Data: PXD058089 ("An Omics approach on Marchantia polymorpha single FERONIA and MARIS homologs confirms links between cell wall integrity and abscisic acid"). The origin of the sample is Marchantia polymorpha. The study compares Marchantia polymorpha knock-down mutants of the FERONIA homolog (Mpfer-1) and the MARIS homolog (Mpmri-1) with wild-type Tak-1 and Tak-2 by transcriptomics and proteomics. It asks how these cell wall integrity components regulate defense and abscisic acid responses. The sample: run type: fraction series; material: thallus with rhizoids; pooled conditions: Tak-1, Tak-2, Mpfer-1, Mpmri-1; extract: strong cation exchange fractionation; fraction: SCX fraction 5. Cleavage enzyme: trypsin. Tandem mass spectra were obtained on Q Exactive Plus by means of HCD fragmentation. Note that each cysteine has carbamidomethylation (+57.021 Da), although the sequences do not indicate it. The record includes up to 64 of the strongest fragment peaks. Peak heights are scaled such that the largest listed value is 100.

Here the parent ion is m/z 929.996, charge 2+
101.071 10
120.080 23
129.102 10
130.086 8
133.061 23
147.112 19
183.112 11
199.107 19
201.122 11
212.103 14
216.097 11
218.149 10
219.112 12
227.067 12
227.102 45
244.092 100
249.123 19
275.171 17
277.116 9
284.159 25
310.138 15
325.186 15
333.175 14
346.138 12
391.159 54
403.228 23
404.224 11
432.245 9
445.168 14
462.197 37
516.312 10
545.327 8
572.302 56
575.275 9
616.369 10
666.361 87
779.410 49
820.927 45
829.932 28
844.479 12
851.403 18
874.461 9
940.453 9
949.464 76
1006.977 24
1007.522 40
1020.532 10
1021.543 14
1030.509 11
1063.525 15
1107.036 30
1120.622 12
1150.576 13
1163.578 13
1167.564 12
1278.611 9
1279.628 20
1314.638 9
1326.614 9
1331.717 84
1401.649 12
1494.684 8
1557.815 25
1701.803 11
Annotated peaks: y12++ = 666.361 | y12 = 1331.717 | y14++ = 779.410 | y15-H2O++ = 820.927 | y15++ = 829.932 | b3-H2O = 284.159 | y14 = 1557.815 | y1 = 147.112 | int PNI = 325.186 | y3 = 333.175 | y10 = 1120.622 | y8 = 844.479 | b2 = 201.122 | b2-H2O = 183.112 | y1-H2O = 129.102 | y6 = 616.369 | y4 = 432.245 | b12 = 1314.638 | y1-NH3 = 130.086 | y5 = 545.327
Putative peptide: ISTPEPNIYEVALVADK
Estimated probability: 99%
Modified residues: none; Molecular formula: C84H135N19O28; Monoisotopic mass: 1857.9724 Da; Explained intensity: 35%; Bond coverage: 10 of 16; Source protein: Thylakoid membrane protein slr0575 (AXG93_154s1510, A0A176VJD3); Taxon: Marchantia polymorpha; Measured neutral mass: 1857.977 Da; Residues whose order the peaks leave open: I1-S2, P4-E5, P6-N7, I8-Y9, E10-V11, A15-D16
Probably mixed in: DQFALSLDPVTAQSFHDETLPAEGAK, charge 3, m/z 929.79; its peaks: y2 = 218.149 | b2 = 244.092 | y3 = 275.171 | b3 = 391.159 | b4 = 462.197 | y6 = 572.302 | y11 = 1167.564 | y16 = 1701.803